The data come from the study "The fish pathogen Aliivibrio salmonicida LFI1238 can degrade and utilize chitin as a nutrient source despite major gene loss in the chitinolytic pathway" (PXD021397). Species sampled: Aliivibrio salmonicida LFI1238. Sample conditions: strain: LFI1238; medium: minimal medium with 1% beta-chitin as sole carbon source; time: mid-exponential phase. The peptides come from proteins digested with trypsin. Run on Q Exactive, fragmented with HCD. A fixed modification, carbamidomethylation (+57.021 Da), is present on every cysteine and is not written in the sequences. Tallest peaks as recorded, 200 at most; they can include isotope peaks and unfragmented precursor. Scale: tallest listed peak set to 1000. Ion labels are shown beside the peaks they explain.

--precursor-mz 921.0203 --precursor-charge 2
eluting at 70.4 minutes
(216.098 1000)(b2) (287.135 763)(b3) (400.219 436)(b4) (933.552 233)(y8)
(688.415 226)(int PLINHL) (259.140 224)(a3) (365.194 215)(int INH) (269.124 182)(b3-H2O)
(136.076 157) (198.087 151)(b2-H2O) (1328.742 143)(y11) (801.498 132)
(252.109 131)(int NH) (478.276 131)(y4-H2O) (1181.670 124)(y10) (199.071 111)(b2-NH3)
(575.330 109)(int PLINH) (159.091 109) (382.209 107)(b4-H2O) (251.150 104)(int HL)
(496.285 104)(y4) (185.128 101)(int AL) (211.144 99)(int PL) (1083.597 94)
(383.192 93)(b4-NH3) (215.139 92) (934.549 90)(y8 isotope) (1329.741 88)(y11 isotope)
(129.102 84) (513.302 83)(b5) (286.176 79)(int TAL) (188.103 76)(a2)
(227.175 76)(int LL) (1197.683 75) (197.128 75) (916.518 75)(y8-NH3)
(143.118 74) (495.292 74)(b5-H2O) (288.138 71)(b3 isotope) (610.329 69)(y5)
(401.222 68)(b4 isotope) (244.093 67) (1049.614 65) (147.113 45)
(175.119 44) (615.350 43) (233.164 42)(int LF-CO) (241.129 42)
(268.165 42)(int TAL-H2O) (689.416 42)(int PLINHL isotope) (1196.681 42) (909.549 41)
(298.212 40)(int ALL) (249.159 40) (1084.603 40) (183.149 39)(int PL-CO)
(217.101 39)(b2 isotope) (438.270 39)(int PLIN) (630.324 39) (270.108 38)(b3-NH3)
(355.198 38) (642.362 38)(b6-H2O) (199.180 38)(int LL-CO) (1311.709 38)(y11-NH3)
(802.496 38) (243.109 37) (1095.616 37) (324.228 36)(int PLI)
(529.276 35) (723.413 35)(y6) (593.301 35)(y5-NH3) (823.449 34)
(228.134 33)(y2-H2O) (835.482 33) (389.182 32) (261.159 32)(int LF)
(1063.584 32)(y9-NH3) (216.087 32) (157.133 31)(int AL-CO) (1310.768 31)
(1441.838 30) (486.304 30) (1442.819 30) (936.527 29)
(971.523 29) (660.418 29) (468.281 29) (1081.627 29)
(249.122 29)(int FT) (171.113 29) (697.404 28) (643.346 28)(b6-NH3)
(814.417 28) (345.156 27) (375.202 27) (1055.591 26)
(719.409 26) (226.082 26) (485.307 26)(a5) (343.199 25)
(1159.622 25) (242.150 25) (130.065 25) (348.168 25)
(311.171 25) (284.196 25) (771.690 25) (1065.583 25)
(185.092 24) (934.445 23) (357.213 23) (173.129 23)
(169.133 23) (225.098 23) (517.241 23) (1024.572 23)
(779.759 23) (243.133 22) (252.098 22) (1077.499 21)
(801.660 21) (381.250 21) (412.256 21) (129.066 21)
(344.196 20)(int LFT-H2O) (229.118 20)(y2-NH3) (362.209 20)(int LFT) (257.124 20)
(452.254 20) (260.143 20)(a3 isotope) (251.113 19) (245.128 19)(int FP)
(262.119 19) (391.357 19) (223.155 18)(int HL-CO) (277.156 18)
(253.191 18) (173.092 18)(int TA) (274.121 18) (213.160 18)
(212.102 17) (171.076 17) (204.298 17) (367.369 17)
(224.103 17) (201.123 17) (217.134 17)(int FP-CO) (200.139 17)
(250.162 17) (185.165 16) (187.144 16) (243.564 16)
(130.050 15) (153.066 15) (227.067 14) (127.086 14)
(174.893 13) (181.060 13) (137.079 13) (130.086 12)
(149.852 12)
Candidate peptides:
* NTALLFTFPLINHLIN	0.99
Modified residues: none | Theoretical neutral mass: 1840.0247 Da | Error: +0.7 ppm | Matched intensity: 67% | Bonds covered: 9 of 15 | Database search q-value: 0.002 | Specificity: one end was not made by the enzyme | Stretches of unproven order: N1-T2, T7-F8, P9-L10, H13-N16